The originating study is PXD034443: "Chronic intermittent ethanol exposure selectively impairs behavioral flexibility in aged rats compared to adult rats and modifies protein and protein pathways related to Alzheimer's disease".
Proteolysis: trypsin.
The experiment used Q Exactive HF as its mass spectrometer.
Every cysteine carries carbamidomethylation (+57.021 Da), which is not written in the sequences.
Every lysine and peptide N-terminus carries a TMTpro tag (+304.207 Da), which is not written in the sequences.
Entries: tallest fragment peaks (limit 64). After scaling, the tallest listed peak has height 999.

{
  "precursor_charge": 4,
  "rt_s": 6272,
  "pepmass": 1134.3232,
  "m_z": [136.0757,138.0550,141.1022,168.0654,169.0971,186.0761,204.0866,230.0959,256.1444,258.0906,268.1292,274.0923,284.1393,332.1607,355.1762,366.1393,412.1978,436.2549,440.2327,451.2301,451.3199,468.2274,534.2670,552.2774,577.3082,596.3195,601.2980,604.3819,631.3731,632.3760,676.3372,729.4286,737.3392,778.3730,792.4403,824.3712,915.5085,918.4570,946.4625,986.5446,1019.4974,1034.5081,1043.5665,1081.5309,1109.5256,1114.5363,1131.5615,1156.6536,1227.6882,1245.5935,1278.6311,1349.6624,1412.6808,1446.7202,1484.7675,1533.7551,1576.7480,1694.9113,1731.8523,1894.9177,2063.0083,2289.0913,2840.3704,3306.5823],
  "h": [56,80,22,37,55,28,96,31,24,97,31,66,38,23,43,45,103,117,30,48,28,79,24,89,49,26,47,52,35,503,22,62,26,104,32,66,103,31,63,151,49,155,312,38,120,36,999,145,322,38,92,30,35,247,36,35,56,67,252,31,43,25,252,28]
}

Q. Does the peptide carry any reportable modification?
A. Nope.

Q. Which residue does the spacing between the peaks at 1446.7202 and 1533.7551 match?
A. They sit 87.0349 apart, and that matches serine (S) (residue mass 87.0320).

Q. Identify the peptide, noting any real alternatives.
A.
* MPVPWAGLAPCPLPPQQTPEPAYPTSPAFPPLSCPFASR - 99%

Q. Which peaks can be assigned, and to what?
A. 577.3082 y5, 737.3392 y6, 824.3712 y7, 1034.5081 y9, 1131.5615 y10, 1278.6311 y11, 1349.6624 y12, 1446.7202 y13, 1533.7551 y14, 1731.8523 y16, 1894.9177 y17, 2063.0083 y19, 2289.0913 y21, 2840.3704 y26, 436.2549 b1, 632.3760 b3, 729.4286 b4, 915.5085 b5, 986.5446 b6, 1043.5665 b7, 1156.6536 b8, 1227.6882 b9, 1484.7675 b11, 1694.9113 b13, 1114.5363 y10-NH3, 604.3819 a3, 141.1022 internal AP-CO, 169.0971 internal AP, 230.0959 internal PC-CO, 256.1444 internal PW-CO, 258.0906 internal PC, 284.1393 internal PW, 332.1607 internal PAY, 355.1762 internal PWA, 412.1978 internal PWAG, 451.2301 internal PPQQ, 468.2274 internal PCPL, 552.2774 internal PPQQT, 596.3195 internal PWAGLA, 601.2980 internal PTSPAF, 136.0757 immonium Y

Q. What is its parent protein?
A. RNA binding protein fox-1 homolog (Rbfox3, A6HL63), residues 261 to 299.